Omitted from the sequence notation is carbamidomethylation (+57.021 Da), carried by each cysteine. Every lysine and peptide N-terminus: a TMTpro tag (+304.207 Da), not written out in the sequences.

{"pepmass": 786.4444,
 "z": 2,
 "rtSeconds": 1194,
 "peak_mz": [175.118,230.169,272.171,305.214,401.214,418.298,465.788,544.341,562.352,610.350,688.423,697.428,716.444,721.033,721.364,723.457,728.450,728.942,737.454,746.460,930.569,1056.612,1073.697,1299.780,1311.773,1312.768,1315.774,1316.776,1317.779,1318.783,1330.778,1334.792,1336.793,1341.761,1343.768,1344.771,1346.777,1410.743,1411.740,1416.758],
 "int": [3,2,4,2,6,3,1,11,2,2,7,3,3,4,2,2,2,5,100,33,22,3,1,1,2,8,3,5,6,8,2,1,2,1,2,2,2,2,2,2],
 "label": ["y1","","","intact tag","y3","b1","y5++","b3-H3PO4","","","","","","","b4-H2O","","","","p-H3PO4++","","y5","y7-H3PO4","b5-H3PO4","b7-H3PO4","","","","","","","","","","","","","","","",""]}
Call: LGS(ph)PKPER
Certainty: confident, 98%
Elemental formula: C54[13C]14H117N14[15N]4O21P | Monoisotopic mass: 1570.8729 Da | Mass error: +0.8 ppm | Intensity explained: 57% | Backbone bonds with an ion: 4 of 7 | Taxon: Homo sapiens | Measured neutral mass: 1570.874 Da

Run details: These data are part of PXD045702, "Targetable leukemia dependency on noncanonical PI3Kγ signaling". Sampled organism(s): Homo sapiens. Urea lysis, reduction/alkylation, LysC/trypsin digestion, TMTpro-18plex labelling, Fe-NTA phosphopeptide enrichment (mini-phos), StageTip desalting; nanoLC on Accucore C18 column, Orbitrap Fusion Lumos with FAIMSpro, high-resolution MS2. Conditions of this sample: extract: phosphopeptide enrichment (Fe-NTA). The digestion used trypsin. Acquisition details: instrument Orbitrap Fusion Lumos, fragmentation HCD.